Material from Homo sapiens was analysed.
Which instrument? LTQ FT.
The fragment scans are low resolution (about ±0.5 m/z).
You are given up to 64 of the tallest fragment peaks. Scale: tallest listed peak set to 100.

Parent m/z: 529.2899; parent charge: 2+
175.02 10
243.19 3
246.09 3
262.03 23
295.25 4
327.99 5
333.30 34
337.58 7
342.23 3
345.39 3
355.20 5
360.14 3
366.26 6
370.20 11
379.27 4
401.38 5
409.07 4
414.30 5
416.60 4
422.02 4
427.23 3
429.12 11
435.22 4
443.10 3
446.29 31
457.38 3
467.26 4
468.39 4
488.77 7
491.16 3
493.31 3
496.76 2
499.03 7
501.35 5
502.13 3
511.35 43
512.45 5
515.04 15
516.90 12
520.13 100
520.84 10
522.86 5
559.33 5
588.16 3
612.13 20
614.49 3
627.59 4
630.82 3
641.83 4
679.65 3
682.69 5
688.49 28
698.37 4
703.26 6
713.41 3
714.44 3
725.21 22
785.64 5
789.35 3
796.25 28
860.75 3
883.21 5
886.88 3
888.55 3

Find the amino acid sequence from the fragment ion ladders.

Neutral precursor mass: 1056.565 Da, from m/z 529.2899 at charge 2+.

y ladder, read from the C-terminal end, beginning with water plus a proton (19.018):
y1 175.02: +156.00 = R
y2 262.03: +87.01 = S
y3 333.30: +71.27 = A
y4 446.29: +112.99 = L/I
y5 559.33: +113.04 = L/I
y6 688.49: +129.16 = E
MH+ exceeds the last y ion by 369.08, corresponding to residues left unassigned

Start at 1.007 (a proton) and follow the b series from the N-terminus:
b(n) 370.20: +369.19 = residues left unassigned
b(n) 499.03: +128.83 = E
b(n) 612.13: +113.10 = L/I
b(n) 725.21: +113.08 = L/I
b(n) 796.25: +71.04 = A
b(n) 883.21: +86.96 = S
From the final b ion to the full peptide (MH+, water subtracted): 156.35 = R

From these steps alone: (369.19 Da)ELLASR. L = Leu or Ile.

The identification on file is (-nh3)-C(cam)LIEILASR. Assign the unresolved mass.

369.19 = (-nh3)-C(cam)LI (calculated 369.172)
Calculated mass 1056.564 Da; observed 1056.565 Da.

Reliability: high, 99%
Matched peaks:
175.02 y1
262.03 y2
333.30 y3
342.23 a3
370.20 b3
429.12 y4-NH3
446.29 y4
499.03 b4
520.13 prec-H2O²⁺
559.33 y5
612.13 b5
688.49 y6
725.21 b6
796.25 b7
883.21 b8